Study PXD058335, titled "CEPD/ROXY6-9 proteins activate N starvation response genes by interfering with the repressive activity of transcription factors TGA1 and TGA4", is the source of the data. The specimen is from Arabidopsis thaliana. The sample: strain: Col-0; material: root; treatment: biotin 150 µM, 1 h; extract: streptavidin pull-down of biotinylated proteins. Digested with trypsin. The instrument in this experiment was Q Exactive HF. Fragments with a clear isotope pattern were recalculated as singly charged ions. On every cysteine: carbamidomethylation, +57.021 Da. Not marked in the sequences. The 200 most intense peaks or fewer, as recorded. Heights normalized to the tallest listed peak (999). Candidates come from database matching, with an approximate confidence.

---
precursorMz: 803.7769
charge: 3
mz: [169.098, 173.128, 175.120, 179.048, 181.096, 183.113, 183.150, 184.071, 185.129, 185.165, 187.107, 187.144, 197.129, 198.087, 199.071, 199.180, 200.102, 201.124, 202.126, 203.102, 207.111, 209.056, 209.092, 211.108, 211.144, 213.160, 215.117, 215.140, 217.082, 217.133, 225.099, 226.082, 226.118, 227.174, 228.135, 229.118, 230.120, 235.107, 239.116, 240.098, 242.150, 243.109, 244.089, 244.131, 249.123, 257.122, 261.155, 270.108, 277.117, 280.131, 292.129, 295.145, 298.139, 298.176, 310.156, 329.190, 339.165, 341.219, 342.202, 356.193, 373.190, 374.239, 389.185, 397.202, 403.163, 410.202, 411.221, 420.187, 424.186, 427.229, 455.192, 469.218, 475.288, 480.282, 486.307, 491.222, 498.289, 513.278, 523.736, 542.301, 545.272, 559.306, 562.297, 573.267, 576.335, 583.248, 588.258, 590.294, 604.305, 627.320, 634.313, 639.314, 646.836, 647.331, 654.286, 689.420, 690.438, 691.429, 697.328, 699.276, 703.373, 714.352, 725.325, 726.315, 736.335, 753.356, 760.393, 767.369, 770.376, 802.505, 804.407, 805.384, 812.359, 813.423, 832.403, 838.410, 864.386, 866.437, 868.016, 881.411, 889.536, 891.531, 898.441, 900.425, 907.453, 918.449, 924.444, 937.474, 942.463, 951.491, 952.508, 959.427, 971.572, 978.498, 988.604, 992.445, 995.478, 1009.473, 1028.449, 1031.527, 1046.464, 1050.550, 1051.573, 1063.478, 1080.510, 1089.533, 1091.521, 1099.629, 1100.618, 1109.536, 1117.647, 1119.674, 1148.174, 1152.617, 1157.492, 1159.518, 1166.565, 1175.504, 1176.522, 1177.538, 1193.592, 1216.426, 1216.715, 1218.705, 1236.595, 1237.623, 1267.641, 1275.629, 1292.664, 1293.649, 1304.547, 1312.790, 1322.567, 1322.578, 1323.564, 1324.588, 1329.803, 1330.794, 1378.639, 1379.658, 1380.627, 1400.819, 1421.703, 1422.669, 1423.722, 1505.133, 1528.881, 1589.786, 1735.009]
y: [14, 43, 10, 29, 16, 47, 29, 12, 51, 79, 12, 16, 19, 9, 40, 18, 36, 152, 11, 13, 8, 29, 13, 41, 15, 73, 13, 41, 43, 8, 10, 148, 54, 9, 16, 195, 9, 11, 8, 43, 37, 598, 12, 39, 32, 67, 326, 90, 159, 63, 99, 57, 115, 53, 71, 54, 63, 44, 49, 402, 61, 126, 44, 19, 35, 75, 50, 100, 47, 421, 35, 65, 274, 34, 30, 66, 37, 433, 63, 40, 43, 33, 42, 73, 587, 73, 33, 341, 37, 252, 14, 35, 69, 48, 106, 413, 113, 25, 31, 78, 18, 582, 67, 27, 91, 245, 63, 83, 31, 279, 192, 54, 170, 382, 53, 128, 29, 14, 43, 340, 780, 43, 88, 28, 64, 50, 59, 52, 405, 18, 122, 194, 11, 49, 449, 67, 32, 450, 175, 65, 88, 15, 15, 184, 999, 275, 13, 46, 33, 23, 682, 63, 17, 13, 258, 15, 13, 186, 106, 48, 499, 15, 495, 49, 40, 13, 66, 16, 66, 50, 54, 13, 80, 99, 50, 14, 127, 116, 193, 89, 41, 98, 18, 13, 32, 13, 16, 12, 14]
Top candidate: NQLAYYQQALVEVSILTTLNK [highly likely]
Mods: none | Molecular formula: C109H177N27O34 | Calculated monoisotopic mass: 2408.2951 Da | Explained intensity: 55%
Marked peaks:
m/z 261.155: y2+
m/z 374.239: y3+
m/z 475.288: y4+
m/z 576.335: y5+
m/z 689.420: y6+
m/z 889.536: y8+
m/z 988.604: y9+
m/z 1117.647: y10+
m/z 1216.715: y11+
m/z 1329.803: y12+
m/z 1528.881: y14+
m/z 243.109: b2+
m/z 356.193: b3+
m/z 427.229: b4+
m/z 590.294: b5+
m/z 753.356: b6+
m/z 881.411: b7+
m/z 1009.473: b8+
m/z 1080.510: b9+
m/z 1193.592: b10+
m/z 1292.664: b11+
m/z 1421.703: b12+
m/z 244.131: y2-NH3+
m/z 559.306: y5-NH3+
m/z 971.572: y9-NH3+
m/z 1099.629: y10-H2O+
m/z 1100.618: y10-NH3+
m/z 225.099: b2-H2O+
m/z 226.082: b2-NH3+
m/z 339.165: b3-NH3+
m/z 410.202: b4-NH3+
m/z 573.267: b5-NH3+
m/z 736.335: b6-NH3+
m/z 864.386: b7-NH3+
m/z 992.445: b8-NH3+
m/z 1063.478: b9-NH3+
m/z 1275.629: b11-NH3+
m/z 1589.786: b14-H2O+
m/z 562.297: a5+
m/z 169.098: int(VS-H2O)
m/z 173.128: int(SI-CO)
m/z 183.113: int(SI-H2O)
m/z 185.129: int(LA)
m/z 185.165: int(LV-CO)
m/z 187.107: int(VS)
m/z 187.144: int(LT-CO)
m/z 197.129: int(LT-H2O)
m/z 199.180: int(IL-CO)
m/z 200.102: int(QA)
m/z 201.124: int(SI)
m/z 203.102: int(TT)
m/z 207.111: int(AY-CO)
m/z 211.108: int(VE-H2O)
m/z 213.160: int(LV)
m/z 215.140: int(LT)
m/z 227.174: int(IL)
m/z 228.135: int(LN)
m/z 229.118: int(VE)
m/z 235.107: int(AY)
m/z 242.150: int(QL)
m/z 292.129: int(YQ)
m/z 342.202: int(LVE)
m/z 420.187: int(YQQ)
m/z 455.192: int(YYQ)
m/z 491.222: int(YQQA)
m/z 583.248: int(YYQQ)
m/z 202.126: int(SI) iso1
m/z 230.120: int(VE) iso1